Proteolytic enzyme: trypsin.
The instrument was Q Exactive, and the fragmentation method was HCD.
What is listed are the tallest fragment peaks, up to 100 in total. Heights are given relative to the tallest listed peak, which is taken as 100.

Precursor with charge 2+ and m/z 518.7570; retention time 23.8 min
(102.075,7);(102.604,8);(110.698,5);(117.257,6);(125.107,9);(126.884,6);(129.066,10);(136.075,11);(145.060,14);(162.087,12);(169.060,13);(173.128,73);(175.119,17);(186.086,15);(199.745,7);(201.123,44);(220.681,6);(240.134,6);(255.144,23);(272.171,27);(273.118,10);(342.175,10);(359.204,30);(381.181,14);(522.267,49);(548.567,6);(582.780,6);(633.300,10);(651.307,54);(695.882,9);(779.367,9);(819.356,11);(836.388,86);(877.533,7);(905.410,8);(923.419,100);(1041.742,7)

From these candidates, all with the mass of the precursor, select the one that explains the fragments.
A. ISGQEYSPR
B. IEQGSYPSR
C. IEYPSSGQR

ISGQEYSPR, choice A. Matched b and y ions per candidate: 9 for A, 4 for B and 2 for C.

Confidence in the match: confident, 99%
Explained peaks: 175.119 = y1 | 272.171 = y2 | 359.204 = y3 | 522.267 = y4 | 651.307 = y5 | 779.367 = y6 | 836.388 = y7 | 923.419 = y8 | 201.123 = b2 | 255.144 = y2-NH3 | 342.175 = y3-NH3 | 633.300 = y5-H2O | 381.181 = y6-H2O 2+ | 819.356 = y7-NH3 | 905.410 = y8-H2O | 240.134 = b3-H2O | 173.128 = a2 | 145.060 = internal SG | 186.086 = internal GQ | 273.118 = internal SGQ | 136.075 = immonium Y